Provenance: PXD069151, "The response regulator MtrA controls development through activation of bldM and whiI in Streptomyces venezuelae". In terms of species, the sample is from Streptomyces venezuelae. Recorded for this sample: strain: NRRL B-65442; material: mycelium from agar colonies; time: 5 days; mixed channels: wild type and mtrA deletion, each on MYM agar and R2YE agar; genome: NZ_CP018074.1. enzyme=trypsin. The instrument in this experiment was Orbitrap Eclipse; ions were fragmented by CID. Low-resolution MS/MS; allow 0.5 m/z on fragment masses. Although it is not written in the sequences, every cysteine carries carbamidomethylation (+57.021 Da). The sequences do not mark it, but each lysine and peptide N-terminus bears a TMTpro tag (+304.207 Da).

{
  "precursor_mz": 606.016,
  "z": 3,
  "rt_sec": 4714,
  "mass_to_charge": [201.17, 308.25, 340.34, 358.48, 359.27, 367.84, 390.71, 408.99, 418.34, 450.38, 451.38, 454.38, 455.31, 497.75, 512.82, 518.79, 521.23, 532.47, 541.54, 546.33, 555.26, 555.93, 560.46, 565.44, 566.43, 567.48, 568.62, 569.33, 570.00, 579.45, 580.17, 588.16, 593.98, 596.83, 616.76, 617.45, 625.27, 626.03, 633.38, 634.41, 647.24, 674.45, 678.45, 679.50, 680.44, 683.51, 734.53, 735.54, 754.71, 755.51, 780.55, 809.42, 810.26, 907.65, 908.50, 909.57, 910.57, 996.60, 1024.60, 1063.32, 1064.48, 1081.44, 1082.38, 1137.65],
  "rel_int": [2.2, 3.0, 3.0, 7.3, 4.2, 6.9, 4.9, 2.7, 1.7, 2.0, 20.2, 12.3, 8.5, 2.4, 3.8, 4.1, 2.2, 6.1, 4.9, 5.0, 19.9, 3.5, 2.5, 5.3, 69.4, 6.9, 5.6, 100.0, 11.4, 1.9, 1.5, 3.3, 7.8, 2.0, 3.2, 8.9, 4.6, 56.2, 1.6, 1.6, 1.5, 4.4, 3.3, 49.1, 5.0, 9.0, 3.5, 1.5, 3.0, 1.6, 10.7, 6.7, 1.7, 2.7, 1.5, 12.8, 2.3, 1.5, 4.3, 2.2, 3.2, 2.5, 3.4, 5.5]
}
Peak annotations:
m/z 451.38: y1 +K
m/z 566.43: y2 +D
m/z 679.50: y3 +L
m/z 340.34: y3++
m/z 907.65: y5 +DL
m/z 454.38: y5++
m/z 518.79: y6++ +E
m/z 418.34: b1 +L
m/z 546.33: b2 +Q
m/z 617.45: b3 +A
m/z 780.55: b4 +Y
m/z 909.57: b5 +E
m/z 1024.60: b6 +D
m/z 512.82: b6++
m/z 1137.65: b7 +L
m/z 569.33: b7++
m/z 626.03: b8++ +L
m/z 683.51: b9++ +D
m/z 674.45: b9-H2O++
m/z 567.48: y2 isotope
m/z 680.44: y3 isotope
m/z 908.50: y5 isotope
m/z 910.57: b5 isotope
Possible peptides: {"LQAYEDLLDK": "50%", "IQAYEDLLDK": "50%"}
Precursor neutral mass: 1815.026 Da